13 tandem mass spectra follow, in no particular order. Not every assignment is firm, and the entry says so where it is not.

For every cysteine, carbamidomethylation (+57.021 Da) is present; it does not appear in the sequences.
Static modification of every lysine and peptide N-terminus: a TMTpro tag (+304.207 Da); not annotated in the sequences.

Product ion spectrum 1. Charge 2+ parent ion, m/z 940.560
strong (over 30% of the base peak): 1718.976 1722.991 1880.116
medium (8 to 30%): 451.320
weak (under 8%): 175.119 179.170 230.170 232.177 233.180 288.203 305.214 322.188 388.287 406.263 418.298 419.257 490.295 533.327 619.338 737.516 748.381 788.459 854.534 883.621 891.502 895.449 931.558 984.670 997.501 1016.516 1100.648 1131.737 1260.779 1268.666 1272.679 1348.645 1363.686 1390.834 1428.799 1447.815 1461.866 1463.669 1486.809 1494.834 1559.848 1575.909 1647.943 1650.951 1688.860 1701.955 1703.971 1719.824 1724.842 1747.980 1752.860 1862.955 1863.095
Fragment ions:
tag ion 305.214
b1 419.257
y1 451.320
b2 490.295
b3 619.338
b4 748.381
y2 883.621
b5 895.449
y3 984.670
y4 1131.737
y5 1260.779
b7 1428.799
Candidate peptides: {"NAEEFTKK isolated at M+1": "very likely"}
Mods: only the fixed ones; Neutral mass: 1879.105 Da (M+1 peak)

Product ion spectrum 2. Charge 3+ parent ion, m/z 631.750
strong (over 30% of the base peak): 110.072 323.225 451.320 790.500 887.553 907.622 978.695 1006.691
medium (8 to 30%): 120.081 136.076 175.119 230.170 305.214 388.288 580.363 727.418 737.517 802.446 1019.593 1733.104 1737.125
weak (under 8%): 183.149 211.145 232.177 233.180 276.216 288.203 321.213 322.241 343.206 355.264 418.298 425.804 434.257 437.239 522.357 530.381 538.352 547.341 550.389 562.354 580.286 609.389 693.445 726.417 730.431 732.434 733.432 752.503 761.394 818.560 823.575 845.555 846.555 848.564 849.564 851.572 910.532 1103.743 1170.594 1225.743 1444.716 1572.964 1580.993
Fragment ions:
internal-PI-CO 183.149
internal-PI 211.145
tag ion 305.214
b2 2+ 425.804
internal-PPIE 437.239
y1 451.320
y2-H2O 562.354
y2 580.363
y3 693.445
b1 737.517
y4 790.500
y5 887.553
b3 907.622
a4 978.695
b4 1006.691
b5 1103.743
Candidate peptides: {"KIGVPPIEK": "near certain"}
Mods: only the fixed ones; Neutral mass: 1892.228 Da; Termini: one end was not made by the enzyme

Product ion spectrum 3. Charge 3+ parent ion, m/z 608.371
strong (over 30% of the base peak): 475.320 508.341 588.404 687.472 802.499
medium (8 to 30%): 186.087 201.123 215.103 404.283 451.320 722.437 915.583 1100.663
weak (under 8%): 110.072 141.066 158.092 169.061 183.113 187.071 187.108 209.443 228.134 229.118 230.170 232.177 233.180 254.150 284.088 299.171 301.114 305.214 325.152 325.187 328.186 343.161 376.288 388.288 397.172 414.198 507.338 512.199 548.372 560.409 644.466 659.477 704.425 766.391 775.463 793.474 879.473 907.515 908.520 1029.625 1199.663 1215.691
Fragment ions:
internal-NA-CO 158.092
internal-NA 186.087
internal-AD 187.071
internal-VD-CO 187.108
internal-DL-CO 201.123
internal-VD 215.103
internal-LN 228.134
internal-DL 229.118
internal-LNA 299.171
internal-NAD 301.114
tag ion 305.214
internal-LVD 328.186
internal-DLN 343.161
a1 376.288
b1 404.283
internal-DLNA 414.198
y1 451.320
b2 475.320
y2 508.341
a3 560.409
b3 588.404
a4 659.477
b4 687.472
y4-H2O 704.425
y4 722.437
y5-H2O 775.463
y5 793.474
b5 802.499
y6 907.515
y6 iso1 908.520
b6 915.583
b7 1029.625
b8 1100.663
b9 1215.691
Candidate peptides: {"VALVDLNADVGK isolated at M+1": "near certain"}
Mods: only the fixed ones; Neutral mass: 1822.091 Da (M+1 peak)

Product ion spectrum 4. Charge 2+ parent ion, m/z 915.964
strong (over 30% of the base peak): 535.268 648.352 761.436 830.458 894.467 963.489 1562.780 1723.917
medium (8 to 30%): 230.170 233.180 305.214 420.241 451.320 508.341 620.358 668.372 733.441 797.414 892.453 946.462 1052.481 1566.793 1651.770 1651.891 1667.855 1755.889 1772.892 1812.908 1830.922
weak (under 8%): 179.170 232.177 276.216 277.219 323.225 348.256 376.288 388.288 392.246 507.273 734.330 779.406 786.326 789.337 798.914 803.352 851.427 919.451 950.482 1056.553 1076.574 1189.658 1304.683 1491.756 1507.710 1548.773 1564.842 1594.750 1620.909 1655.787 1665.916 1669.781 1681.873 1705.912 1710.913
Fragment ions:
tag ion 305.214
a1 392.246
b1 420.241
y1 451.320
a2 507.273
y2 508.341
b2 535.268
a3 620.358
b3 648.352
y3 668.372
a4 733.441
b4 761.436
y4-H2O 779.406
y4 797.414
y5-H2O 892.453
y6-H2O 1052.481
precursor 1830.922
Candidate peptides: {"DDILCP(+15.99)ECGK": "likely"}
Neutral mass: 1829.913 Da

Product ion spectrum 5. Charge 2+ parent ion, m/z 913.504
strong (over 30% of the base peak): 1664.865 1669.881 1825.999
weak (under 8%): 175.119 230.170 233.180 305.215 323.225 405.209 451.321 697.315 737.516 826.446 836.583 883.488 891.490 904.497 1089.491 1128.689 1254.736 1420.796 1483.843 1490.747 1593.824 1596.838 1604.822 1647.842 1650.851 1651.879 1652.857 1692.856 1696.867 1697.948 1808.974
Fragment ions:
y1 175.119
tag ion 305.215
y3 405.209
y5 697.315
b1 737.516
b2 836.583
precursor-NH3 2+ 904.497
b4 1128.689
b6 1420.796
Candidate peptides: {"KVYEYETER isolated at M+1": "likely"}
Neutral mass: 1824.993 Da (M+1 peak)

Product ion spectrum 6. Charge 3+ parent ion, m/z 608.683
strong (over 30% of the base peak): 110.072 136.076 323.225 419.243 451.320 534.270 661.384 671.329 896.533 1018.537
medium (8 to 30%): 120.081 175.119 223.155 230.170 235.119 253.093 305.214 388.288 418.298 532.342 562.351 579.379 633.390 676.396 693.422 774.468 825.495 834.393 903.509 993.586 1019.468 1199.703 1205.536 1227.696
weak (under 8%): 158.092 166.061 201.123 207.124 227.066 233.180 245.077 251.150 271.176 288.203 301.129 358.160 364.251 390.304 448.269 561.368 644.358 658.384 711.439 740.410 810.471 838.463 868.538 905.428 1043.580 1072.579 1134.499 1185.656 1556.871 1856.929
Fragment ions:
tag ion 305.214
internal-IED 358.160
a1 390.304
b1 418.298
y1 451.320
b2 532.342
y2-H2O 561.368
y2-NH3 562.351
y2 579.379
a3 633.390
b3-NH3 644.358
b3 661.384
y3-NH3 676.396
y3 693.422
b4 774.468
b5 903.509
b6 1018.537
Candidate peptides: {"INEIEDLNQK": "near certain"}
Mods: only the fixed ones; Neutral mass: 1823.027 Da; Termini: one end was not made by the enzyme

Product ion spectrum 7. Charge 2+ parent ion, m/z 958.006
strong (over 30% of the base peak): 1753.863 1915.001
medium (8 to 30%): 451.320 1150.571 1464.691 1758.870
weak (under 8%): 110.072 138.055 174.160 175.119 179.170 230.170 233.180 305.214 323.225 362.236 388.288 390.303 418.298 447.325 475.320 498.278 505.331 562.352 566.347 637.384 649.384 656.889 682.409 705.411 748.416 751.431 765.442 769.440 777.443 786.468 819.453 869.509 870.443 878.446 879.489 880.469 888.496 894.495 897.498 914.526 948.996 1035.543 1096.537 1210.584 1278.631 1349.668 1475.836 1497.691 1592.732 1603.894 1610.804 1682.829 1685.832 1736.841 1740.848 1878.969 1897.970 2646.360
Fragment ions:
H immonium 110.072
y1 175.119
tag ion 305.214
a1 390.303
b1 418.298
y4 498.278
b2 505.331
b4 705.411
b5 819.453
y8 870.443
precursor-H2O 2+ 948.996
y10 1096.537
y11 1210.584
y14 1497.691
Candidate peptides: {"ISAENPEGSVEHSVR": "likely"}
Neutral mass: 1913.997 Da

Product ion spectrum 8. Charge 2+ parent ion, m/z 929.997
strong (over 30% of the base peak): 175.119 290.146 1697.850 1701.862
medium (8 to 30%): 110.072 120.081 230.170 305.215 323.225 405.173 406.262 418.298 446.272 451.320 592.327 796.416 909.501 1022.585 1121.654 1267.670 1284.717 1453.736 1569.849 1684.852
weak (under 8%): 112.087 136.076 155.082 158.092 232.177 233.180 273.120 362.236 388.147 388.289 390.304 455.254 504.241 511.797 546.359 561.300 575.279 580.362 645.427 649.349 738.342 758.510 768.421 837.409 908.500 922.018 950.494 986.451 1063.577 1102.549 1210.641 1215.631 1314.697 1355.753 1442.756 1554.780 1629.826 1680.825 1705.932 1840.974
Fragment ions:
R-NH3 immonium 112.087
F immonium 120.081
Y immonium 136.076
y1-NH3 158.092
y1 175.119
y2-NH3 273.120
y2 290.146
tag ion 305.215
y3-NH3 388.147
y3 405.173
b1 406.262
y4 504.241
y5 575.279
b3 592.327
b4 649.349
y6 738.342
a5 768.421
b5 796.416
y7 837.409
b6 909.501
y8 950.494
b7 1022.585
y9 1063.577
b8 1121.654
y10 1210.641
y11 1267.670
b9 1284.717
b10 1355.753
y13 1453.736
b12 1569.849
Candidate peptides: {"TGEGFLLVYAVN(+0.98)DR": "near certain"}
Mods: deamidation on N12; Neutral mass: 1857.979 Da

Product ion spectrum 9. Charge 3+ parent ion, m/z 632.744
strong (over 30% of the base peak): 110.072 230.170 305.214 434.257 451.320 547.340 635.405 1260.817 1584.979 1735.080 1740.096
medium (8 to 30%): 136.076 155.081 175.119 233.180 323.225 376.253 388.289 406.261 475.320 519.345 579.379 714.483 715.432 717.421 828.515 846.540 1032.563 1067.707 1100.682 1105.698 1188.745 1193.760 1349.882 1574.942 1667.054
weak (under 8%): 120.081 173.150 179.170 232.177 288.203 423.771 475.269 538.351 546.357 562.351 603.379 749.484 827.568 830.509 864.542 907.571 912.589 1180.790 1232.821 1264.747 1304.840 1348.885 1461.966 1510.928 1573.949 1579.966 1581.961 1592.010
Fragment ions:
tag ion 305.214
a1 406.261
b1 434.257
y1 451.320
a2 519.345
y2 538.351
b2 547.340
y3 635.405
internal-PALK 714.483
b4 715.432
b5 828.515
y4 1067.707
y5 1180.790
a6 1232.821
b6 1260.817
y7 1348.885
y7 iso1 1349.882
y8 1461.966
Candidate peptides: {"ELPALKPSK isolated at M+1": "near certain"}
Mods: only the fixed ones; Neutral mass: 1895.210 Da (M+1 peak)

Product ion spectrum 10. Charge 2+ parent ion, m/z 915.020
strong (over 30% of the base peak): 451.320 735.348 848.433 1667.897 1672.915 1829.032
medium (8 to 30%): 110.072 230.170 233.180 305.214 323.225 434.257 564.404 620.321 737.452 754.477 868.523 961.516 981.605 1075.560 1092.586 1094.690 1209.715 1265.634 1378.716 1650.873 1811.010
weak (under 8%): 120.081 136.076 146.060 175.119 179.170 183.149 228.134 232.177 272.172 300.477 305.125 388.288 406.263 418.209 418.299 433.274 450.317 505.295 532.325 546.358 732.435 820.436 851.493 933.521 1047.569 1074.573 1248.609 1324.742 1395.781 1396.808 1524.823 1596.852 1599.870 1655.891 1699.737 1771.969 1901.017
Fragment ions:
internal-IN 228.134
internal-NW(+3.99) 305.125
tag ion 305.214
a1 406.263
internal-INW(+3.99) 418.209
b1 434.257
y1 451.320
b2 505.295
y2 564.404
b3 620.321
b4 735.348
y3-NH3 737.452
y3 754.477
a5 820.436
b5 848.433
y4-NH3 851.493
y4 868.523
a6 933.521
b6 961.516
y5 981.605
a7 1047.569
b7 1075.560
y6 1094.690
y7 1209.715
b8-NH3 1248.609
b8 1265.634
y8 1324.742
b9 1378.716
y9 1395.781
precursor 1829.032
Candidate peptides: {"EADDIINW(+3.99)LK": "very likely"}
Mods: oxidation to kynurenine on W8; Neutral mass: 1828.025 Da

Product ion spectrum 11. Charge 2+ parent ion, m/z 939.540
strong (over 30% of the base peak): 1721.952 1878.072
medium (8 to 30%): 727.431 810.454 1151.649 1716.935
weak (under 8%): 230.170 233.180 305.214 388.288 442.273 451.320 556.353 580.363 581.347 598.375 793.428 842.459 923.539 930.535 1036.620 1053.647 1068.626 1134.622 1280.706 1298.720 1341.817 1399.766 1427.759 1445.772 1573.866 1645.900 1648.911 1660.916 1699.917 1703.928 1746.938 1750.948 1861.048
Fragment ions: none
Candidate peptides: no peptide assigned
Neutral mass: 1877.065 Da

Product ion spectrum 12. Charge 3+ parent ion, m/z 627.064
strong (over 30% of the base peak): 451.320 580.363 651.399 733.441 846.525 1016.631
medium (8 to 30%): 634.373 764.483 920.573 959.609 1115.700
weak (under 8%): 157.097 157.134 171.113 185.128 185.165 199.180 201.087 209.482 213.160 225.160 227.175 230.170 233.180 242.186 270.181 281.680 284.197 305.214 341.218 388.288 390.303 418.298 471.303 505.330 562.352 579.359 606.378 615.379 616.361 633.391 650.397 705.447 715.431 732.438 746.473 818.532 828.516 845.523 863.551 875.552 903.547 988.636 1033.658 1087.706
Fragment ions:
internal-GV 157.097
internal-IA-CO 157.134
internal-IG 171.113
internal-IA 185.128
internal-VI-CO 185.165
internal-II-CO 199.180
internal-AE 201.087
internal-VI 213.160
internal-II 227.175
internal-IGV 270.181
y2-H2O 2+ 281.680
internal-IIG 284.197
tag ion 305.214
internal-GVIA 341.218
a1 390.303
b1 418.298
y1 451.320
b2 505.330
y2-H2O 562.352
y2 580.363
a3 606.378
b3-H2O 616.361
y3-H2O 633.391
b3 634.373
y3 651.399
a4 705.447
b4-H2O 715.431
b4 733.441
y4-H2O 746.473
y4 764.483
a5 818.532
b5-H2O 828.516
b5 846.525
y5 863.551
y6-NH3 903.547
y6 920.573
b6 959.609
a7 988.636
b7 1016.631
y7 1033.658
a8 1087.706
b8 1115.700
Candidate peptides: {"ISEVIIGVIAEK": "near certain"}
Mods: only the fixed ones; Neutral mass: 1878.170 Da; Termini: one end was not made by the enzyme

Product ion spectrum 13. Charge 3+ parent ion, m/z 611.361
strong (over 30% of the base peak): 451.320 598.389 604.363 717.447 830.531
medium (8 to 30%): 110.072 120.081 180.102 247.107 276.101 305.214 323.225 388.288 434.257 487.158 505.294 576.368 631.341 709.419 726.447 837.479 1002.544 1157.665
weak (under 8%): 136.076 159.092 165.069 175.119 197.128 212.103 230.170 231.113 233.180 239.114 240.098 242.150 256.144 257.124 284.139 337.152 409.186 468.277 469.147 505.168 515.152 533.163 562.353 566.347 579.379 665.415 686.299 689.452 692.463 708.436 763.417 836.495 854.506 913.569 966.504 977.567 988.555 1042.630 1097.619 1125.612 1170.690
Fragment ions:
F immonium 120.081
internal-QQ 257.124
internal-M(+15.99)Q 276.101
tag ion 305.214
b1 434.257
y1 451.320
b2 505.294
a3 576.368
y2 598.389
b3 604.363
a4 689.452
y3-H2O 708.436
y3-NH3 709.419
b4 717.447
y3 726.447
b5 830.531
y4-H2O 836.495
y4-NH3 837.479
y4 854.506
b6-CH4SO 913.569
b6 977.567
Candidate peptides: {"EAVLLM(+15.99)QQFK isolated at M+1": "near certain"}
Mods: oxidation on M6; Neutral mass: 1831.061 Da (M+1 peak)

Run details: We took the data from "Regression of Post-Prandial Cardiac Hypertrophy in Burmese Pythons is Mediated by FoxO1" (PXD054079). The sample analysed here came from Python bivittatus. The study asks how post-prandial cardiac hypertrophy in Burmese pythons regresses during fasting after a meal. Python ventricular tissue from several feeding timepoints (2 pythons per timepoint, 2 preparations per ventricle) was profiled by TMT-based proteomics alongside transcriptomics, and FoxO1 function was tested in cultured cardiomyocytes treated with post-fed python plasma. Proteolytic enzyme: trypsin. Instrument | Q Exactive HF-X. Note that fragments of known charge are reported as if singly charged.